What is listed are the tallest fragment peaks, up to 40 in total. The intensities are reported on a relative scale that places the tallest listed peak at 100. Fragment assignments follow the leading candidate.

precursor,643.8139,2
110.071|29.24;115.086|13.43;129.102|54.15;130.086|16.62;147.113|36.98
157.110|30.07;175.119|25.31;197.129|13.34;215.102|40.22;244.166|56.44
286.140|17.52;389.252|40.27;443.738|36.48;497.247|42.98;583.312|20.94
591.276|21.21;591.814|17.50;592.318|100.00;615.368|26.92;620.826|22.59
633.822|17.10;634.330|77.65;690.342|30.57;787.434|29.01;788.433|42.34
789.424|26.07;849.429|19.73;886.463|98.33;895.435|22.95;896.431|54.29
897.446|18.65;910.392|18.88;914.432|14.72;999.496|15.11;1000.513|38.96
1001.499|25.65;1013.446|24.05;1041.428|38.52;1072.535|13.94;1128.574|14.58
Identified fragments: y1 +K at 147.113; y5 at 591.276; y6 +V at 690.342; y7 +V at 789.424; y8 +P at 886.463; y8^2 at 443.738; y9 +D at 1001.499; y10 +A at 1072.535; b2 +VD at 215.102; b3 +A at 286.140; y1-H2O at 129.102; y1-NH3 at 130.086
Leading candidate: VDADPVVDNSQK - 99%
Theoretical neutral mass: 1285.6150 Da; Share of listed intensity explained: 32%; Source protein: Cytosolic acyl coenzyme A thioester hydrolase (Acot7, Q91V12); Location: 311-322; Protein's organism: Mus musculus; Order not shown by the fragments: V1-D2, D8-Q11

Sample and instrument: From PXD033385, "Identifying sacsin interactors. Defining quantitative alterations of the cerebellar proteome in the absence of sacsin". Species listed for the study: Homo sapiens and Mus musculus. Sample details: strain: C57BL/6; material: cerebellum; genotype: Sacs knockout; extract: whole tissue lysate (8 M urea); method: Orbitrap Exploris 480. Enzyme: trypsin. These are HCD spectra.